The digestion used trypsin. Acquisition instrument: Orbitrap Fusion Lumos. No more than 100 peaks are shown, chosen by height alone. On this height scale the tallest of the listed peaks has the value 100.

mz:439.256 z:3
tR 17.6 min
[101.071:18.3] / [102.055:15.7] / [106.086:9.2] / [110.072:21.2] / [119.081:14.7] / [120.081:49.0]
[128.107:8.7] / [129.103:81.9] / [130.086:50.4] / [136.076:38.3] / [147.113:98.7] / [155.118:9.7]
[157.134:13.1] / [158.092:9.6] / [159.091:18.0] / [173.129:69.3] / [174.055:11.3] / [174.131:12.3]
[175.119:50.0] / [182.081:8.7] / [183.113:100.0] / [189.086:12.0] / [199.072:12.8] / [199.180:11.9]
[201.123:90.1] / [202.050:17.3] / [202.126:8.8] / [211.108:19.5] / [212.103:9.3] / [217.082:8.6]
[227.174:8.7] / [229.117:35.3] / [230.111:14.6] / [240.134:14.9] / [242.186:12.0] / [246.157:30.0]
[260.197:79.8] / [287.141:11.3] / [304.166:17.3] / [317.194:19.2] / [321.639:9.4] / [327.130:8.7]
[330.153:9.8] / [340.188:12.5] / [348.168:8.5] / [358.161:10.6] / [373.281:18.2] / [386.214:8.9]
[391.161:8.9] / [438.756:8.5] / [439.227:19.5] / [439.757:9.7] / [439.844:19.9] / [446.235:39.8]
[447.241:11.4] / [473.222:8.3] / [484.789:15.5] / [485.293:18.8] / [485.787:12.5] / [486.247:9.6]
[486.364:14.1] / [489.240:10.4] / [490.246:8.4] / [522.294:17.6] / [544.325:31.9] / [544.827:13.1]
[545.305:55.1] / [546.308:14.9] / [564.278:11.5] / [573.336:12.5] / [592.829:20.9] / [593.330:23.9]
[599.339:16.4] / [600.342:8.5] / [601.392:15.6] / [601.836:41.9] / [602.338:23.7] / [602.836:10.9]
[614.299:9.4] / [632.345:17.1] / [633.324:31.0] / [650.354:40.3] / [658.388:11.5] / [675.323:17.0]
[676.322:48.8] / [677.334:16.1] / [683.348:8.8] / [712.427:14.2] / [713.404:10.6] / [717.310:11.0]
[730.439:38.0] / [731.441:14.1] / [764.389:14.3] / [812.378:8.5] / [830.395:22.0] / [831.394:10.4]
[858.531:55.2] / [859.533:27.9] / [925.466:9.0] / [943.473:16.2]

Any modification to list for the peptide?
No, none to report.

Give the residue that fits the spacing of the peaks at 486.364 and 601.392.
The residue mass of aspartate (D) is 115.027, which matches the gap of 115.028.

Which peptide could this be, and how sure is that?
LDTQKEDLLLK, 99%

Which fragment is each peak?
y1	147.11
y2	260.20
y3	373.28
y4	486.36
y5	601.39
y6	730.44
y7	858.53
y9++	544.33
y10++	601.84
b2	229.12
b7	830.40
b8	943.47
y1-H2O	129.10
y1-NH3	130.09
y2-H2O	242.19
y6-H2O	712.43
y6-NH3	713.40
y8-H2O++	484.79
y10-H2O++	592.83
b2-H2O	211.11
b7-H2O	812.38
b8-H2O	925.47
a2	201.12
internal-EDL	358.16
immonium Q	101.07
immonium E	102.06
a2 M+1	202.13
y8-H2O++ M+1	485.29
y9++ M+1	544.83
y10-H2O++ M+1	593.33
y10++ M+1	602.34
y10++ M+2	602.84
y6 M+1	731.44
b7 M+1	831.39
y7 M+1	859.53

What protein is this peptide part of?
SH3b domain-containing protein (VC_2443, Q9KPC9), residues 158 to 168.

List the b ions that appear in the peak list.
b2, b7 and b8.

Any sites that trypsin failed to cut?
The enzyme failed to cut after K5, giving a count of 1.